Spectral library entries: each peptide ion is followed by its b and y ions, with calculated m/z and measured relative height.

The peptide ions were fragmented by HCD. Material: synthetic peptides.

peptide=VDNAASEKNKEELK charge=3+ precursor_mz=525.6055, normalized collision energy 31
147.113;7 y1
215.103;27 b2
260.197;11 y2
389.239;3 y3
518.282;2 y4
588.317;1 y10 2+
593.789;2 b11 2+
623.836;3 y11 2+
680.857;86 y12 2+
738.370;100 y13 2+
760.420;4 y6

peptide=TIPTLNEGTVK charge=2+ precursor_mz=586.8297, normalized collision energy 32
147.113;5 y1
215.139;12 b2
246.181;2 y2
312.192;1 b3
404.250;5 y4
479.764;100 y9 2+
533.293;3 y5
647.336;9 y6
760.420;18 y7
861.468;19 y8
958.520;31 y9

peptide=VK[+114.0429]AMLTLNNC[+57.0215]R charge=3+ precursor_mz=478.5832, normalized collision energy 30
175.119;7 y1
335.150;6 y2
338.663;3 y5 2+
342.214;3 b2
379.715;3 b6 2+
413.251;13 b3
449.193;20 y3
544.291;16 b4
563.235;100 y4
657.375;20 b5
676.320;34 y5
758.423;17 b6
777.367;12 y6
890.451;1 y7

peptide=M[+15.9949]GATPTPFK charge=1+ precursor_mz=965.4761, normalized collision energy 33
147.113;8 y1
205.064;12 b2
276.101;10 b3
294.181;9 y2
377.149;18 b4
391.234;100 y3
492.282;7 y4
575.249;3 b6
589.334;60 y5
690.382;11 y6
818.441;8 y8

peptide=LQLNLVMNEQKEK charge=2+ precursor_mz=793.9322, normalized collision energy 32
147.113;6 y1
242.150;100 b2
276.155;5 y2
355.234;15 b3
404.250;10 y3
469.277;12 b4
532.309;12 y4
582.361;9 b5
616.819;6 y10 2+
661.352;10 y5
673.361;14 y11 2+
737.390;6 y12 2+
775.394;28 y6
906.435;66 y7
1005.503;56 y8
1118.587;29 y9
1232.630;42 y10
1345.714;51 y11

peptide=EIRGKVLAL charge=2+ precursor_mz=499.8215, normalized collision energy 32
132.102;60 y1
203.139;100 y2
243.134;20 b2
316.223;10 y3
342.214;21 b6 2+
398.756;56 b7 2+
399.235;24 b3
434.274;37 b8 2+
435.300;44 y8 2+
584.352;55 b5
683.420;100 b6
796.504;83 b7
867.541;24 b8